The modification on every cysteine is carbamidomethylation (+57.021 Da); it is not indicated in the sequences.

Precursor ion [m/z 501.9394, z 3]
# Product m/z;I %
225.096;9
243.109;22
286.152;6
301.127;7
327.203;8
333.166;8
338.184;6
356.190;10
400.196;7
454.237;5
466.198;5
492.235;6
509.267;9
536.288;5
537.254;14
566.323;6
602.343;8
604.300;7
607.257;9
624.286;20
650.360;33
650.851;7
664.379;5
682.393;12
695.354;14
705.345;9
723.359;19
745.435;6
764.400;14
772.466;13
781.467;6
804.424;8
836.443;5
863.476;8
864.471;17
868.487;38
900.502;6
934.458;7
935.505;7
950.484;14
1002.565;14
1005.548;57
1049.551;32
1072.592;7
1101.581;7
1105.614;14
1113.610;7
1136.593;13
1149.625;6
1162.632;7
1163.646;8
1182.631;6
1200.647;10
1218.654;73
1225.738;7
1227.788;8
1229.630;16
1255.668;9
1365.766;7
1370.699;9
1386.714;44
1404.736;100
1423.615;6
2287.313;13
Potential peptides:
#1 VWNVHSVLNVLHS [confident]
Modifications: none
Elemental formula: C69H106N20O18
Precursor error: -2.0 ppm
Intensity explained: 56%
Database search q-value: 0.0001
Precursor neutral mass: 1502.796 Da
Cleavage: one end was not made by the enzyme
Order taken from the database: H12-S13
Peaks accounted for:
ion	m/z
y2-H2O+	225.096
y2+	243.109
b2+	286.152
WN internal	301.127
VLN internal	327.203
y3-H2O+	338.184
y3+	356.190
b3+	400.196
WNVH internal	537.254
y6-H2O+	664.379
y6+	682.393
b6-H2O+	705.345
b6+	723.359
y7+	781.467
b7-H2O+	804.424
y8+	868.487
b8+	935.505
y9+	1005.548
b9+	1049.551
y11-H2O+	1200.647
y11+	1218.654
y12-H2O+	1386.714
y12+	1404.736

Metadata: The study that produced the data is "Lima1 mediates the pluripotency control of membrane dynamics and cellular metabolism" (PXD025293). Taxonomy: Mus musculus. The sample: treatment: proximity-dependent biotinylation of Lima1 interactors; extract: anti-biotin antibody enrichment of biotinylated peptides. Proteins were digested with trypsin. Which instrument? timsTOF Pro. Fragments with a clear isotope pattern were recalculated as singly charged ions.